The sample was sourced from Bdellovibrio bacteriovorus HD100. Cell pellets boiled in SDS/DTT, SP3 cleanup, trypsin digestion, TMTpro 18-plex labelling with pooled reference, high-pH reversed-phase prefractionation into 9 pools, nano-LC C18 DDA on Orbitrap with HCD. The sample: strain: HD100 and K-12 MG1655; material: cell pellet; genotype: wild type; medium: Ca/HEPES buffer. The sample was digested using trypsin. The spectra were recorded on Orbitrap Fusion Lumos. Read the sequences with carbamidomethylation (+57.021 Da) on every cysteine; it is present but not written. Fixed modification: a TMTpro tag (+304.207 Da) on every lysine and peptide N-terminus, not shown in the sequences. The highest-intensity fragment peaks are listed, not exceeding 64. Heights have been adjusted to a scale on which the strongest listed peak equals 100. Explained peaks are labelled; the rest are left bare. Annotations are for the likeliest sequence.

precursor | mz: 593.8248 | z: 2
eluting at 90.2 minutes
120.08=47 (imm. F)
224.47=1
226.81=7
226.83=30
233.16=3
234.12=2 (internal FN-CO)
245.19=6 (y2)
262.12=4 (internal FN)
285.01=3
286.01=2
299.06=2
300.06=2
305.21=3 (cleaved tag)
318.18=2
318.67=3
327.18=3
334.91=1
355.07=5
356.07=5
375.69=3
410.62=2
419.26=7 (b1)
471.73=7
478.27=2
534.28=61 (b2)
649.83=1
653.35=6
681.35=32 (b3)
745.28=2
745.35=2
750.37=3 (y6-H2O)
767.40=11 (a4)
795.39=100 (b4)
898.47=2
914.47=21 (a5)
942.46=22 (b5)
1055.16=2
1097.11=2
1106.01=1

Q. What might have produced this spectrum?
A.
1) NDFNFIL, 95%